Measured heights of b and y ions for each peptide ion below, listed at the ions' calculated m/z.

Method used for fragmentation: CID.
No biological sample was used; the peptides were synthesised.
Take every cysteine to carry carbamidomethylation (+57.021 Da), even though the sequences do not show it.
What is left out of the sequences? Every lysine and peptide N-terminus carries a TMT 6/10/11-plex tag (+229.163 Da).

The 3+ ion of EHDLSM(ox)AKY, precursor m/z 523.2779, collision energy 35
> 182.0812 / 59 y_1
> 248.6395 / 118 b_2^2+
> 306.1530 / 646 b_3^2+
> 362.6950 / 470 b_4^2+
> 379.2094 / 176 y_4^2+
> 406.2110 / 529 b_5^2+
> 422.7254 / 411 y_5^2+
> 479.2675 / 59 y_6^2+
> 479.7287 / 940 b_6^2+
> 496.2717 / 529 b_2
> 515.2473 / 764 b_7^2+
> 539.3391 / 705 y_2
> 610.3762 / 999 y_3
> 611.2986 / 587 b_3
> 693.8762 / 176 b_8^2+
> 724.3827 / 411 b_4
> 757.4116 / 235 y_4
> 811.4147 / 176 b_5
> 844.4436 / 294 y_5

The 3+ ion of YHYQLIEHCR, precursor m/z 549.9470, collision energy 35
> 175.1190 / 10 y_1
> 236.6079 / 40 y_3^2+
> 265.6499 / 30 b_2^2+
> 301.1292 / 10 y_4^2+
> 335.1496 / 70 y_2
> 347.1815 / 70 b_3^2+
> 357.6712 / 50 y_5^2+
> 393.2336 / 40 b_1
> 411.2108 / 999 b_4^2+
> 414.2133 / 60 y_6^2+
> 467.7528 / 799 b_5^2+
> 472.2085 / 260 y_3
> 478.2426 / 30 y_7^2+
> 524.2949 / 120 b_6^2+
> 530.2924 / 490 b_2
> 559.7742 / 50 y_8^2+
> 588.8162 / 120 b_7^2+
> 601.2511 / 509 y_4
> 628.3036 / 10 y_9^2+
> 657.3456 / 60 b_8^2+
> 693.3558 / 250 b_3
> 714.3351 / 490 y_5
> 737.3610 / 20 b_9^2+
> 821.4144 / 80 b_4
> 827.4193 / 360 y_6
> 934.4984 / 40 b_5
> 955.4778 / 60 y_7
> 1047.5825 / 20 b_6
> 1176.6251 / 20 b_7

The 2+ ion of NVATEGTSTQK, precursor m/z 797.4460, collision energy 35
> 344.2131 / 375 b_1
> 376.2757 / 291 y_1
> 443.2816 / 437 b_2
> 504.3343 / 229 y_2
> 514.3187 / 479 b_3
> 605.3820 / 146 y_3
> 615.3663 / 354 b_4
> 692.4140 / 395 y_4
> 744.4089 / 666 b_5
> 850.4832 / 999 y_6
> 902.4781 / 146 b_7
> 979.5258 / 354 y_7
> 989.5101 / 104 b_8
> 1080.5735 / 666 y_8
> 1090.5577 / 83 b_9
> 1151.6106 / 687 y_9
> 1218.6163 / 187 b_10
> 1250.6790 / 208 y_10

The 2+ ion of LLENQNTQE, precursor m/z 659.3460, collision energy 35
> 276.1190 / 250 y_2
> 343.2543 / 114 b_1
> 377.1667 / 159 y_3
> 456.3383 / 227 b_2
> 491.2096 / 182 y_4
> 585.3809 / 999 b_3
> 619.2682 / 114 y_5
> 699.4238 / 182 b_4
> 733.3111 / 318 y_6
> 827.4824 / 431 b_5
> 862.3537 / 91 y_7
> 941.5254 / 477 b_6
> 975.4378 / 91 y_8
> 1042.5730 / 749 b_7
> 1170.6316 / 68 b_8

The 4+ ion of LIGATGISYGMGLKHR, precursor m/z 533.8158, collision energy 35
> 175.1190 / 20 y_1
> 324.1988 / 10 y_6^3+
> 335.2215 / 20 y_3^2+
> 343.2543 / 40 b_1
> 391.7635 / 20 y_4^2+
> 397.5604 / 20 y_8^3+
> 420.2743 / 60 y_5^2+
> 426.5710 / 110 y_9^3+
> 456.3383 / 40 b_2
> 464.2657 / 80 y_10^3+
> 483.2729 / 100 y_11^3+
> 485.7945 / 80 y_6^2+
> 513.3598 / 100 b_3
> 514.3052 / 400 y_7^2+
> 516.9554 / 150 y_12^3+
> 540.6345 / 10 y_13^3+
> 559.6417 / 20 y_14^3+
> 584.3969 / 100 b_4
> 595.8369 / 360 y_8^2+
> 597.3363 / 110 y_15^3+
> 639.3529 / 999 y_9^2+
> 653.3814 / 70 b_15^3+
> 669.4357 / 30 y_3
> 685.4446 / 80 b_5
> 695.8950 / 120 y_10^2+
> 724.4057 / 190 y_11^2+
> 742.4661 / 220 b_6
> 774.9296 / 30 y_12^2+
> 838.9588 / 10 y_14^2+
> 855.5501 / 40 b_7
> 911.0391 / 10 b_14^2+

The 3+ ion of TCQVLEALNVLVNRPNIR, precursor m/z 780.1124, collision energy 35
> 288.2030 / 32 y_2
> 328.2036 / 48 y_5^2+
> 331.2179 / 111 b_1
> 385.2250 / 63 y_6^2+
> 402.2459 / 63 y_3
> 434.7592 / 95 y_7^2+
> 491.2485 / 222 b_2
> 499.2987 / 523 y_4
> 540.8354 / 127 y_9^2+
> 597.8569 / 190 y_10^2+
> 619.3071 / 396 b_3
> 654.3989 / 127 y_11^2+
> 655.3998 / 111 y_5
> 689.9175 / 936 y_12^2+
> 718.3755 / 999 b_4
> 754.4388 / 460 y_13^2+
> 769.4427 / 254 y_6
> 810.9808 / 254 y_14^2+
> 831.4596 / 571 b_5
> 860.5151 / 254 y_15^2+
> 868.5112 / 222 y_7
> 920.5192 / 761 b_14^2+
> 924.5443 / 428 y_16^2+
> 960.5022 / 761 b_6
> 969.0457 / 32 b_15^2+
> 981.5952 / 349 y_8
> 1004.5596 / 824 y_17^2+
> 1026.0671 / 380 b_16^2+
> 1031.5393 / 555 b_7
> 1080.6637 / 95 y_9
> 1082.6091 / 967 b_17^2+
> 1144.6234 / 333 b_8
> 1194.7065 / 79 y_10
> 1258.6663 / 143 b_9
> 1357.7347 / 111 b_10
> 1378.8278 / 32 y_12
> 1470.8187 / 48 b_11
> 1569.8872 / 16 b_12

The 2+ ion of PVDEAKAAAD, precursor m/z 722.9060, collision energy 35
> 426.2914 / 90 b_2
> 541.3184 / 819 b_3
> 549.8316 / 390 b_6^2+
> 559.7982 / 10 y_9^2+
> 585.3502 / 350 b_7^2+
> 620.8687 / 999 b_8^2+
> 656.3873 / 589 b_9^2+
> 670.3609 / 160 b_4
> 704.4140 / 90 y_5
> 741.3980 / 50 b_5
> 775.4511 / 160 y_6
> 904.4937 / 609 y_7
> 1019.5207 / 140 y_8
> 1118.5891 / 40 y_9

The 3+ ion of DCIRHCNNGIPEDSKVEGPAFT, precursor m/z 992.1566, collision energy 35
> 345.1971 / 110 b_1
> 387.7101 / 20 b_4^2+
> 435.2238 / 10 y_4
> 456.2396 / 20 b_5^2+
> 492.2453 / 20 y_5
> 505.2278 / 30 b_2
> 536.2549 / 20 b_6^2+
> 582.8267 / 20 y_9^2+
> 593.2764 / 60 b_7^2+
> 618.3119 / 30 b_3
> 621.2878 / 30 y_6
> 650.2979 / 110 b_8^2+
> 678.8086 / 500 b_9^2+
> 704.8615 / 40 y_11^2+
> 720.3563 / 50 y_7
> 735.3506 / 729 b_10^2+
> 753.3879 / 120 y_12^2+
> 774.4130 / 70 b_4
> 783.8770 / 60 b_11^2+
> 809.9299 / 20 y_13^2+
> 838.4407 / 20 y_14^2+
> 848.3983 / 90 b_12^2+
> 895.4621 / 20 y_15^2+
> 905.9117 / 999 b_13^2+
> 911.4719 / 40 b_5
> 949.4277 / 70 b_14^2+
> 952.4836 / 789 y_16^2+
> 1071.5026 / 50 b_6
> 1077.6141 / 30 y_8
> 1101.0283 / 30 y_18^2+
> 1128.0568 / 70 b_15^2+
> 1164.6462 / 480 y_9
> 1177.5909 / 80 b_16^2+
> 1179.0789 / 30 y_19^2+
> 1185.5454 / 30 b_7
> 1235.6210 / 30 y_20^2+
> 1242.1122 / 270 b_17^2+
> 1270.6229 / 80 b_18^2+
> 1279.6731 / 80 y_10
> 1299.5884 / 20 b_8
> 1315.6362 / 170 y_21^2+
> 1319.1493 / 10 b_19^2+
> 1354.6678 / 30 b_20^2+
> 1356.6099 / 30 b_9
> 1408.7157 / 110 y_11
> 1469.6940 / 170 b_10
> 1505.7686 / 330 y_12
> 1566.7467 / 20 b_11
> 1675.8740 / 10 y_14
> 1810.8162 / 40 b_13

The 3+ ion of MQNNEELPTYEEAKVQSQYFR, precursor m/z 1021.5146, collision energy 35
> 322.1874 / 20 y_2
> 361.2107 / 100 b_1
> 485.2507 / 80 y_3
> 489.2693 / 120 b_2
> 603.3122 / 110 b_3
> 613.3093 / 60 y_4
> 642.8668 / 80 y_8^2+
> 678.3853 / 430 y_9^2+
> 700.3413 / 220 y_5
> 717.3551 / 140 b_4
> 742.9066 / 340 y_10^2+
> 807.4279 / 90 y_11^2+
> 828.3999 / 310 y_6
> 846.3977 / 280 b_5
> 888.9595 / 100 y_12^2+
> 927.4683 / 310 y_7
> 939.4834 / 80 y_13^2+
> 975.4403 / 759 b_6
> 988.0098 / 999 y_14^2+
> 1044.5518 / 480 y_15^2+
> 1068.5378 / 440 b_14^2+
> 1088.5244 / 779 b_7
> 1109.0731 / 300 y_16^2+
> 1118.0720 / 340 b_15^2+
> 1173.5944 / 180 y_17^2+
> 1182.1013 / 290 b_16^2+
> 1185.5771 / 20 b_8
> 1225.6173 / 100 b_17^2+
> 1230.6158 / 150 y_18^2+
> 1284.7262 / 130 y_8
> 1286.6249 / 80 b_9
> 1287.6373 / 190 y_19^2+
> 1289.6466 / 180 b_18^2+
> 1351.6666 / 160 y_20^2+
> 1355.7633 / 140 y_9
> 1371.1782 / 150 b_19^2+
> 1444.7125 / 470 b_20^2+
> 1449.6881 / 50 b_10
> 1484.8059 / 90 y_10
> 1578.7307 / 90 b_11
> 1613.8485 / 80 y_11
> 1707.7733 / 80 b_12
> 1776.9119 / 30 y_12
> 1778.8104 / 40 b_13
> 1877.9595 / 20 y_13
> 1975.0122 / 120 y_14

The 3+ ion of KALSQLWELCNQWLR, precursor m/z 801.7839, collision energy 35
> 288.2030 / 30 y_2
> 294.2177 / 20 b_1^2+
> 329.7362 / 50 b_2^2+
> 386.2783 / 140 b_3^2+
> 429.7943 / 130 b_4^2+
> 438.7109 / 90 y_6^2+
> 474.2823 / 70 y_3
> 493.8236 / 729 b_5^2+
> 495.2529 / 90 y_7^2+
> 550.3656 / 879 b_6^2+
> 559.7742 / 10 y_8^2+
> 587.4281 / 60 b_1
> 602.3409 / 60 y_4
> 643.4053 / 420 b_7^2+
> 652.8138 / 20 y_9^2+
> 658.4652 / 40 b_2
> 707.9266 / 999 b_8^2+
> 709.3559 / 170 y_10^2+
> 716.3839 / 180 y_5
> 764.4686 / 380 b_9^2+
> 771.5493 / 120 b_3
> 773.3852 / 140 y_11^2+
> 844.4839 / 70 b_10^2+
> 858.5813 / 70 b_4
> 873.4432 / 10 y_13^2+
> 876.4145 / 390 y_6
> 901.5054 / 120 b_11^2+
> 965.5347 / 260 b_12^2+
> 986.6399 / 110 b_5
> 989.4985 / 380 y_7
> 1058.5743 / 100 b_13^2+
> 1099.7240 / 130 b_6
> 1115.1163 / 180 b_14^2+
> 1118.5411 / 380 y_8
> 1285.8032 / 40 b_7
> 1304.6205 / 320 y_9
> 1414.8458 / 20 b_8
> 1417.7045 / 50 y_10
> 1527.9299 / 20 b_9
> 1545.7631 / 20 y_11
> 1632.7952 / 30 y_12